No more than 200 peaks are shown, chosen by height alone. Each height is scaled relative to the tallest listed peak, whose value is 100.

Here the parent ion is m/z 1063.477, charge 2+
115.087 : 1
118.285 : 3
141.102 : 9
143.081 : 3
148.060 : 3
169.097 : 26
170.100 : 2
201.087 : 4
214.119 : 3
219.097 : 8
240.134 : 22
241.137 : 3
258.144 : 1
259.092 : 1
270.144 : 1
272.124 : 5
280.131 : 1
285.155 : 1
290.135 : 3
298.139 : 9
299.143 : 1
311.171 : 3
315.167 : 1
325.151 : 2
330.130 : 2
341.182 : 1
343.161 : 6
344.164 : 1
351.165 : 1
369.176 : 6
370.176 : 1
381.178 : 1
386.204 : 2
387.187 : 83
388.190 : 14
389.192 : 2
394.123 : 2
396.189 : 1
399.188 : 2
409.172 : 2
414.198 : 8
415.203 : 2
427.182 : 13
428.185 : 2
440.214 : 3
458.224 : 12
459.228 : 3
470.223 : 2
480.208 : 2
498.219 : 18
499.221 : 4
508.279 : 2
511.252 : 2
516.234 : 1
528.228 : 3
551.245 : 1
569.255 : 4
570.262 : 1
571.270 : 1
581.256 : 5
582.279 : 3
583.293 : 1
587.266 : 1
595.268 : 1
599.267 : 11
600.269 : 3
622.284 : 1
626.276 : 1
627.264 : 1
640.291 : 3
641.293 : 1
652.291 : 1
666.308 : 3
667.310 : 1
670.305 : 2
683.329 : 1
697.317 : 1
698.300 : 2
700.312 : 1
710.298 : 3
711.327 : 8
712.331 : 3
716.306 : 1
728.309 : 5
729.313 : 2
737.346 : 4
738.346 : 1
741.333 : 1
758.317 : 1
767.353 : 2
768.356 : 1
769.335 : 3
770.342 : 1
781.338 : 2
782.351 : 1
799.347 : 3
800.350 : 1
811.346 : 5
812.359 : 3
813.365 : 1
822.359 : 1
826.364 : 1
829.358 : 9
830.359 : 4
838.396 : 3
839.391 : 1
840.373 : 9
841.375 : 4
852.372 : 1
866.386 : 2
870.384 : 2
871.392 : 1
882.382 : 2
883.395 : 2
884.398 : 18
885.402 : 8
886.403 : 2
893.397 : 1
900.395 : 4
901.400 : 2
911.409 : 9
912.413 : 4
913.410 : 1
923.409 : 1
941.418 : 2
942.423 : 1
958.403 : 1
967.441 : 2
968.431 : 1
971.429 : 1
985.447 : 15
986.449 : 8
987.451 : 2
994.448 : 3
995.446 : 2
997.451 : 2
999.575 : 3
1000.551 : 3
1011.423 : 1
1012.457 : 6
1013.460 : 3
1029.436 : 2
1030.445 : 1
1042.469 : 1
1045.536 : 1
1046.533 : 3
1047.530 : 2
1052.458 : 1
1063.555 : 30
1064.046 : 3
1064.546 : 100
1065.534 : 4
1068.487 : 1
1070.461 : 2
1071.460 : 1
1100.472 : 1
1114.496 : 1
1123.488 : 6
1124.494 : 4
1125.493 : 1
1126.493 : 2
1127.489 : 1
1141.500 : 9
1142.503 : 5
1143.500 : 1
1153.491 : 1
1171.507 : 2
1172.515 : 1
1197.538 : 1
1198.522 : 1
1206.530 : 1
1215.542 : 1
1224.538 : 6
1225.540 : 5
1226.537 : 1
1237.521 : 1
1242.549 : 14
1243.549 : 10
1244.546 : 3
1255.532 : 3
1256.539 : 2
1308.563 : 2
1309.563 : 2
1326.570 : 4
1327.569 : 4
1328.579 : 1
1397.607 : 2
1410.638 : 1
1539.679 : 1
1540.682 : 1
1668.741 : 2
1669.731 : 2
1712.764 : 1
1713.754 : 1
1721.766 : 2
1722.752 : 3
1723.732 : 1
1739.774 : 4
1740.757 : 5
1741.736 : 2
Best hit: AAAEAPAEEATETPAEEAPAAE
Certainty: firm, 99%
Also possible: none close
Mods: none; Theoretical neutral mass: 2124.9335 Da; Intensity explained: 60%; Cleavages seen: 18 of 21; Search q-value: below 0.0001; From protein: Small ribosomal subunit protein bS16 (rpsP, A0AB37MEI3); Taxon: Bacteroides intestinalis; Observed mass: 2124.939 Da
Peak annotations: 115.09: a2, 141.10: internal AP-CO, 143.08: b2, 148.06: y1, 169.10: internal AP, 170.10: internal AP iso1, 201.09: y2-H2O, 214.12: b3, 219.10: y2, 240.13: internal APA, 241.14: internal APA iso1, 259.09: internal EE, 270.14: internal TPA, 272.12: y3-H2O, 280.13: internal EAP-H2O, 290.14: y3, 298.14: internal EAP, 299.14: internal EAP iso1, 311.17: internal APAA, 315.17: a4, 325.15: b4-H2O, 330.13: internal AEE, 343.16: b4, 344.16: b4 iso1, 369.18: y4-H2O, 386.20: a5, 387.19: y4, 388.19: y4 iso1, 389.19: y4 iso2, 396.19: b5-H2O, 399.19: internal ETPA, 414.20: b5, 415.20: b5 iso1, 427.18: internal PAEE, 428.19: internal PAEE iso1, 440.21: y5-H2O, 458.22: y5, 459.23: y5 iso1, 498.22: internal PAEEA, 499.22: internal PAEEA iso1, 511.25: b6, 569.26: y6-H2O, 570.26: y6-H2O iso1, 587.27: y6, 595.27: internal PAEEAP, 599.27: internal PAEEAT, 600.27: internal PAEEAT iso1, 698.30: y7-H2O, 711.33: b8, 712.33: b8 iso1, 716.31: y7, 769.34: y8-H2O, 770.34: y8-H2O iso1, 822.36: b9-H2O, 840.37: b9, 841.38: b9 iso1, 866.39: y9-H2O, 884.40: y9, 885.40: y9 iso1, 886.40: y9 iso2, 893.40: b10-H2O, 911.41: b10, 912.41: b10 iso1, 913.41: b10 iso2, 967.44: y10-H2O, 985.45: y10, 986.45: y10 iso1, 987.45: y10 iso2, 994.45: b11-H2O, 995.45: b11-H2O iso1, 1012.46: b11, 1013.46: b11 iso1, 1114.50: y11, 1123.49: b12-H2O, 1124.49: b12-H2O iso1, 1125.49: b12-H2O iso2, 1141.50: b12, 1142.50: b12 iso1, 1143.50: b12 iso2, 1215.54: y12, 1224.54: b13-H2O, 1225.54: b13-H2O iso1, 1226.54: b13-H2O iso2, 1242.55: b13, 1243.55: b13 iso1, 1244.55: b13 iso2, 1397.61: y14-H2O, 1410.64: b15, 1539.68: b16, 1540.68: b16 iso1, 1739.77: b18

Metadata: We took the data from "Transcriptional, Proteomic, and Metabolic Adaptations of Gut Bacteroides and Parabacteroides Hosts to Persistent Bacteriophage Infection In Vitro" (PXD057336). Peptides were generated by digestion with trypsin. Spectra were recorded on Orbitrap Exploris 480 using HCD fragmentation.